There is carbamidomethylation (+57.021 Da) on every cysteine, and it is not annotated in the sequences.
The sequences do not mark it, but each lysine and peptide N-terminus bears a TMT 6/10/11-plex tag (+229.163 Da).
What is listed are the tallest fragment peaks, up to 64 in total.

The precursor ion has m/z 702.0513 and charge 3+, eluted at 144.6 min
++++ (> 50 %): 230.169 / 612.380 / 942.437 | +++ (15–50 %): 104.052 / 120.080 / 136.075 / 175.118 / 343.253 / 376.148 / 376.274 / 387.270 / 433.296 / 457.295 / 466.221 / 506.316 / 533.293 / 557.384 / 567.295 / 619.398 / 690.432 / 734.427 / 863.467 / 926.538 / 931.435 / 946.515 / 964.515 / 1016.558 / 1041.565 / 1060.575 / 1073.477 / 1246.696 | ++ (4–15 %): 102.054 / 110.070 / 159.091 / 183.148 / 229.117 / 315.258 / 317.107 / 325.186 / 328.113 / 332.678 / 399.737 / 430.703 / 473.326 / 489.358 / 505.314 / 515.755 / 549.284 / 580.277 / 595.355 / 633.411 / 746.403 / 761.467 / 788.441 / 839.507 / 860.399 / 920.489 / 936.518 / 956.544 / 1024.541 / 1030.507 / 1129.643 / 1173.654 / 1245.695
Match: GM[+15.9949]VPDDAVEALAGSLGK
Estimated confidence: 0.90
Molecular formula: C85[13C]8H156N20[15N]2O30S; Calculated monoisotopic mass: 2103.1288 Da; Explained intensity: 19%; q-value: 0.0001; Protein: Calpastatin (CAST, A0ABI7WUM1); Species: Felis catus; Measured neutral mass: 2103.132 Da
Annotation: 376.274 is y1 +K; 433.296 is y2 +G; 633.411 is y4 +SL; 690.432 is y5 +G; 761.467 is y6 +A; 533.293 is b3 +GM[+15.9949]V; 860.399 is b6 +PDD; 931.435 is b7 +A; 1030.507 is b8 +V; 102.054 is immonium E; 104.052 is immonium M; 230.169 is intact tag

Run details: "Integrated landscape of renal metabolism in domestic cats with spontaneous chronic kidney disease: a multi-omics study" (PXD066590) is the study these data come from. The specimen is from Felis catus. Sample conditions: material: kidney cortex. Digestion was done with trypsin. The instrument in this experiment was Orbitrap Fusion Lumos.